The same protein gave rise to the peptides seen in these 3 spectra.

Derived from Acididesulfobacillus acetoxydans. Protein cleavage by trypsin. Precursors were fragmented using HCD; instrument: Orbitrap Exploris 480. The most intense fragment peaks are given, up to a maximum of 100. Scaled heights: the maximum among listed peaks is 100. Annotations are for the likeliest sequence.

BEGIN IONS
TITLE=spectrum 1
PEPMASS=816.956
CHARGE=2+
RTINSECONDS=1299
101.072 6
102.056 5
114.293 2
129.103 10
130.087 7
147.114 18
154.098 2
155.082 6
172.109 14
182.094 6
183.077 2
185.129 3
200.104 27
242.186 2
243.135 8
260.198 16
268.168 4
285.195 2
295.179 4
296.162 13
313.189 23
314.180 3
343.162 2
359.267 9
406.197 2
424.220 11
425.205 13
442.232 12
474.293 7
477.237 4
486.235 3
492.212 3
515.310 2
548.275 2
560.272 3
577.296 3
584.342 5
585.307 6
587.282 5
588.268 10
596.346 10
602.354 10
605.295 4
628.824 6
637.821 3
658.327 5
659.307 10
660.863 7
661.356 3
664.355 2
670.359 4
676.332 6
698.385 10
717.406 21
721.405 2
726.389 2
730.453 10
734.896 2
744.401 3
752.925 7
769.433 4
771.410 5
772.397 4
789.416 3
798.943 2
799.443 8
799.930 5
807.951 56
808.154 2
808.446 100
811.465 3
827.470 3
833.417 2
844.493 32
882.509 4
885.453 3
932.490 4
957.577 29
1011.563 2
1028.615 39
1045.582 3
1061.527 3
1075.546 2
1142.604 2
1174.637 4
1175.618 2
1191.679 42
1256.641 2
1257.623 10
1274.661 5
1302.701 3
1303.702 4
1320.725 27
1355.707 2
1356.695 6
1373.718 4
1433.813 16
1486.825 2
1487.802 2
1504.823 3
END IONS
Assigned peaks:
y1 +K	147.114
y2 +L	260.198
y3 +V	359.267
y4 +D	474.293
y5 +Q	602.354
y6 +K	730.453
y7 +N	844.493
y8 +I	957.577
y9 +A	1028.615
y10 +Y	1191.679
y10^2	596.346
y11 +E	1320.725
y11^2	660.863
y12 +L	1433.813
y12^2	717.406
y13^2 +A	752.925
b2 +QA	200.104
b3 +L	313.189
b4 +E	442.232
b5 +Y	605.295
b6 +A	676.332
b7 +I	789.416
b11^2	637.821
b12 +V	1373.718
y1-18	129.103
y1-17	130.087
y2-18	242.186
y5-18	584.342
y7-17	827.470
y11-18	1302.701
y11-17	1303.702
y13-18	1486.825
b2-18	182.094
b2-17	183.077
b3-18	295.179
b3-17	296.162
b4-18	424.220
b4-17	425.205
b5-18	587.282
b5-17	588.268
b6-18	658.327
b6-17	659.307
b7-18	771.410
b7-17	772.397
b8-18	885.453
b11-18	1256.641
b11-17	1257.623
b11-18^2	628.824
b12-18	1355.707
b12-17	1356.695
b13-18^2	734.896
a1	101.072
a2	172.109
a3	285.195
parent-18^2	807.951
parent-17^2	808.446
internal AL	185.129
internal LE	243.135
internal QDV	343.162
internal LEY	406.197
internal ALEY	477.237
internal NKQD	486.235
imm E	102.056
Peptide: QALEYAINKQDVLK [99%]

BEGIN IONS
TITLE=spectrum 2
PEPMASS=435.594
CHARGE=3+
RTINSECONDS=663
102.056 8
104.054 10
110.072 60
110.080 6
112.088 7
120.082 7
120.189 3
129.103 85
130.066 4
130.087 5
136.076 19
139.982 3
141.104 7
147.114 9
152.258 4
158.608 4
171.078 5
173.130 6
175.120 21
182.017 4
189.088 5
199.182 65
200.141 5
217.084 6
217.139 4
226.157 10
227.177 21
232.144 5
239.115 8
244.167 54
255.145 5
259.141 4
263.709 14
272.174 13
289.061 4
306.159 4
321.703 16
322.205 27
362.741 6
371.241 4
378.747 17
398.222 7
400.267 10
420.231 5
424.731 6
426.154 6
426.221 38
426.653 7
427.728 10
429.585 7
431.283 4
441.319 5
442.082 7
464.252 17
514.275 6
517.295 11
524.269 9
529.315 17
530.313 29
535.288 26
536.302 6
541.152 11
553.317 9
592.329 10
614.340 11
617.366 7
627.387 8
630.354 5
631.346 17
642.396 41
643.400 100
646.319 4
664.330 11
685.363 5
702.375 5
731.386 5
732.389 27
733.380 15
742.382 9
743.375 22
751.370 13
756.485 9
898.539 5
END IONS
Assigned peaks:
y1 +K	147.114
y2 +P	244.167
y4 +GY	464.252
y5 +A	535.288
y6 +E	664.330
y7 +S	751.370
y10^2 +KLL	553.317
y11^2 +K	617.366
b2 +AK	200.141
b4 +KL	441.319
b9	898.539
y1-18	129.103
y1-17	130.087
y2-18	226.157
y6-18	646.319
parent-18^3	429.585
imm E	102.056
imm Y	136.076
Peptide: AKKLLSEAGYPK [99%]

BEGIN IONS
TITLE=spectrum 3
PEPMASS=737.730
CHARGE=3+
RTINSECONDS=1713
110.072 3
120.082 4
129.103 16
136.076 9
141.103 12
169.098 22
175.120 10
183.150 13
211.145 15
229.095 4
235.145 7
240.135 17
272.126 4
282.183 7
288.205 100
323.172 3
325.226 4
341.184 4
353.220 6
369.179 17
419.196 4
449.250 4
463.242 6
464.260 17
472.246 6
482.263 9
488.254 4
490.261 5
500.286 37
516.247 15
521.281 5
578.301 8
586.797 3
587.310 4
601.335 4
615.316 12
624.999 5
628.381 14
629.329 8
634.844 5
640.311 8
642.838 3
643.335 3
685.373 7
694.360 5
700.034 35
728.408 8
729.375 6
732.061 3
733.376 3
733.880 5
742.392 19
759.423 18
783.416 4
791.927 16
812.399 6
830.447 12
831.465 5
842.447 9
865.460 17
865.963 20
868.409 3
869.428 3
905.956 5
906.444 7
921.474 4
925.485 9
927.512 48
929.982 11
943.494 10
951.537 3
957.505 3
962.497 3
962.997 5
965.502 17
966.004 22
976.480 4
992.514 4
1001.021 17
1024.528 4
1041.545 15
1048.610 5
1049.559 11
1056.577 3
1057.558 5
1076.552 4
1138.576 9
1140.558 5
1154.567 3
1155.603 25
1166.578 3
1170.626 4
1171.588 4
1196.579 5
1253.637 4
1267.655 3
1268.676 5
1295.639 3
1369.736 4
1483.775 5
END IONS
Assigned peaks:
y1 +R	175.120
y2 +I	288.205
y4 +PD	500.286
y5 +K	628.381
y6 +M	759.423
y8 +PA	927.512
y8^2	464.260
y9^2 +N	521.281
y10 +N	1155.603
y10^2	578.301
y11 +I	1268.676
y11^2	634.844
y12 +T	1369.736
y12^2	685.373
y13 +N	1483.775
y13^2	742.392
y14^2 +V	791.927
y15^2 +F	865.460
y16^2 +E	929.982
y17^2 +A	965.502
y18^2 +A	1001.021
y19^3 +P	700.034
b2 +IP	211.145
b3 +A	282.183
b4 +A	353.220
b5 +E	482.263
b6 +F	629.329
b7 +V	728.408
b8 +N	842.447
b9 +T	943.494
b10 +I	1056.577
b11 +N	1170.626
b18^2	962.497
y9-17	1024.528
y10-17	1138.576
y13-17^2	733.880
y14-17^2	783.416
y16-17^2	921.474
y18-17^2	992.514
b9-18	925.485
a2	183.150
a4	325.226
a6	601.335
internal PA-28	141.103
internal PA	169.098
internal NN	229.095
internal PAA	240.135
internal AAE	272.126
internal KPD	341.184
internal PAAE	369.179
internal AAEF	419.196
internal PAAEF	516.247
internal PAAEFV	615.316
internal PAMKPD	640.311
imm F	120.082
y15^2 13C	865.963
b18^2 13C	962.997
y17^2 13C	966.004
Peptide: IPAAEFVNTINNPAMKPDIR [98%]

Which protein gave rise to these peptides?
Periplasmic oligopeptide-binding protein (DEACI_1014, A0A8S0WWL1).

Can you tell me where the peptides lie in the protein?
IPAAEFVNTINNPAMKPDIR (295-314), QALEYAINKQDVLK (340-353), AKKLLSEAGYPK (387-398).

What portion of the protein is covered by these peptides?
Out of 569 residues, 46; that is 8%.